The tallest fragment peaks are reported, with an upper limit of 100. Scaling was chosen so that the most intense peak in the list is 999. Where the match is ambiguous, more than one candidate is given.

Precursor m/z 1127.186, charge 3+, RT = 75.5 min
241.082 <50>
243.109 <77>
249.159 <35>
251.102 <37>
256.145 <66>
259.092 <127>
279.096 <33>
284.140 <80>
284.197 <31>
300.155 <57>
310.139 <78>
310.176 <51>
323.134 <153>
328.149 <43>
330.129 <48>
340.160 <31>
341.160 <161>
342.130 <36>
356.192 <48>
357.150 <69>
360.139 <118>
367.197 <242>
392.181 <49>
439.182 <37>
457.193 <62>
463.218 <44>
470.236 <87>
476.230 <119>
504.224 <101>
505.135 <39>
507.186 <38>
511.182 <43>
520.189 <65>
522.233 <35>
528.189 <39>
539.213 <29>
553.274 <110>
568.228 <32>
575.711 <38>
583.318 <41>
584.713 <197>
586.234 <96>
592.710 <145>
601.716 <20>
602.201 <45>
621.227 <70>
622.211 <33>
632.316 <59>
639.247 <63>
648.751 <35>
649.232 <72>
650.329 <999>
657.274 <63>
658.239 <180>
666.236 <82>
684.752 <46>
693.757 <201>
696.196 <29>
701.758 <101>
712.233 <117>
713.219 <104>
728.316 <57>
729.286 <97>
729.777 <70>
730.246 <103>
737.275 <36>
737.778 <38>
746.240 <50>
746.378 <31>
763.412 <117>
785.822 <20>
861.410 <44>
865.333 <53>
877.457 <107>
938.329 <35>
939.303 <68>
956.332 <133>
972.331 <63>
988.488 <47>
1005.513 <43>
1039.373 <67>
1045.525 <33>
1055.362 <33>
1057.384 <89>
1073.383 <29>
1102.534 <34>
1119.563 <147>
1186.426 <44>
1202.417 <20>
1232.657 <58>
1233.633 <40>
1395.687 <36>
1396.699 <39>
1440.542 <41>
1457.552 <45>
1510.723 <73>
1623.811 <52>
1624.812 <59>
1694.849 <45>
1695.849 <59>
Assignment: unidentified

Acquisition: Sample origin: Homo sapiens. Proteolytic enzyme: trypsin. Spectra were acquired on LTQ Orbitrap Velos.